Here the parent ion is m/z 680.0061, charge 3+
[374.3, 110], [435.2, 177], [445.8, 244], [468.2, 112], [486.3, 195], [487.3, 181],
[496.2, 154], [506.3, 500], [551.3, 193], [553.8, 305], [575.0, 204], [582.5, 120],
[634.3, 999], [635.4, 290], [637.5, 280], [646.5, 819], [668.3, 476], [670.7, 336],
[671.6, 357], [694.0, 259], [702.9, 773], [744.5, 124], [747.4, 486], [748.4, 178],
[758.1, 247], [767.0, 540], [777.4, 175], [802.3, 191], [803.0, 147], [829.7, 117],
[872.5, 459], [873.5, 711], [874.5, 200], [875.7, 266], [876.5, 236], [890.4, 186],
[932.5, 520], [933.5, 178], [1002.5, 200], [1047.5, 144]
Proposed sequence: IHN[+0.9840]ANPELTDGQIQAM[+15.9949]LR (medium, 65%); IHNAN[+0.9840]PELTDGQIQAM[+15.9949]LR (very low, 30%)
Positional isomers that this scan does not fully resolve.
Protein match: Acetyl-CoA carboxylase 1 (ACACA, Q13085)
Residues: 2232-2249
Protein's organism: Homo sapiens
Observed mass: 2036.996 Da
Assignments (top candidate):
* 435.2 = y3 +M[+15.9949]LR
* 506.3 = y4 +A
* 634.3 = y5 +Q
* 747.4 = y6 +I
* 374.3 = y6²⁺
* 932.5 = y8 +GQ
* 1047.5 = y9 +D
* 575.0 = y10²⁺ +T
* 744.5 = y13²⁺ +PEL
* 551.3 = b5
* 777.4 = b7 +PE
* 890.4 = b8 +L
* 445.8 = b8²⁺
* 496.2 = b9²⁺ +T
* 553.8 = b10²⁺ +D
* 582.5 = b11²⁺ +G
* 646.5 = b12²⁺ +Q
* 702.9 = b13²⁺ +I
* 767.0 = b14²⁺ +Q
* 872.5 = b8-H2O
* 873.5 = b8-NH3
* 637.5 = b12-H2O²⁺
* 694.0 = b13-H2O²⁺
* 758.1 = b14-H2O²⁺
* 635.4 = y5+i
* 748.4 = y6+i
* 874.5 = b8-NH3+i
* 933.5 = y8+i

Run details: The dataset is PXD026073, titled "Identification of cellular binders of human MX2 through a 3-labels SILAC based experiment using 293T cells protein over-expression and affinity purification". Material from Homo sapiens was analysed. Recorded for this sample: strain: 293T; material: cell lysate; extract: streptavidin affinity purification. The enzyme used for digestion was trypsin. Instrument of acquisition: LTQ Orbitrap Velos. MS2 resolution: low (0.5 m/z tolerance).